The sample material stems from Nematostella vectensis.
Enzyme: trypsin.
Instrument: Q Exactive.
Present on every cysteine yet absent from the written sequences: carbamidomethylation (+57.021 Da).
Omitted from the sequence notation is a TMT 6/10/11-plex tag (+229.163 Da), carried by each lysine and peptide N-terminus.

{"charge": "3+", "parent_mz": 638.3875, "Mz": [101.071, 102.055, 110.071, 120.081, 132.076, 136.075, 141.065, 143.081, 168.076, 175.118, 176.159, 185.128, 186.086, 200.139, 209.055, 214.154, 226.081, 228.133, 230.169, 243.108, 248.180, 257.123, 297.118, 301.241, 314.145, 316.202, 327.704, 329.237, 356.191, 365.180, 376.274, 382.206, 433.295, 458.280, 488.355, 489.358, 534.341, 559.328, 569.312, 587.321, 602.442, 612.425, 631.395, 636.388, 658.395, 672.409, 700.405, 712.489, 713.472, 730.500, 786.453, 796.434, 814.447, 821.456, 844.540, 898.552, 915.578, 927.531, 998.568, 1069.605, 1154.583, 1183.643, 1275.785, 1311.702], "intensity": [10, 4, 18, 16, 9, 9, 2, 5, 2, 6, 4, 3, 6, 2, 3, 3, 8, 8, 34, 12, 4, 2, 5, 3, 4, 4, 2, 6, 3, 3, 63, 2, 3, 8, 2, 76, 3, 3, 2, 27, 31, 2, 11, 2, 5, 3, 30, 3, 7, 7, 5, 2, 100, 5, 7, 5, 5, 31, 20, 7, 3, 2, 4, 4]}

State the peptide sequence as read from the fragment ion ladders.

Precursor (3+) at m/z 638.3875: neutral mass 1912.141 Da.

For the y series, read from the C-terminus and start from water plus a proton (19.018):
y1 376.274: +357.256 = K(+229.16)
y2 489.358: +113.084 = L/I
y3 602.442: +113.084 = L/I
y4 730.500: +128.058 = Q
y5 844.540: +114.040 = N
y6 915.578: +71.038 = A
Difference between MH+ and the last y ion: 997.57 = residues not identified by this step

b ladder, read from the N-terminal end, beginning with a proton (1.007):
b1 329.237: +328.230 = V with the terminal +229.16
b2 458.280: +129.043 = E
b3 587.321: +129.041 = E
b4 700.405: +113.084 = L/I
b5 814.447: +114.042 = N
b6 927.531: +113.084 = L/I
b7 998.568: +71.037 = A
b8 1069.605: +71.037 = A
b9 1183.643: +114.038 = N
b10 1311.702: +128.059 = Q
From the last b ion to the whole peptide (MH+, less water): 583.44 = residues not identified by this step

The spectrum is assigned to VEELNLAANQLLK, calculated mass 1912.140 Da. The ladders do not distinguish L from I.

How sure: secure
Fragment annotation: Imm-Q 101.07, Imm-E 102.06, int. AA 143.08, int. LA 185.13, int. AN 186.09, int. LN-28 200.14, int. LN 228.13, whole tag 230.17, int. NQ 243.11, int. AAN 257.12, a1 301.24, int. ANQ 314.15, b1 329.24, int. NQL 356.19, y1 376.27, b2 458.28, y2 489.36, a3 559.33, b3-18 569.31, b3 587.32, y3 602.44, a4 672.41, b4 700.41, y4-18 712.49, y4-17 713.47, y4 730.50, a5 786.45, b5-18 796.43, b5 814.45, y5 844.54, y6-17 898.55, y6 915.58, b6 927.53, b7 998.57, b8 1069.61, b9 1183.64, b10 1311.70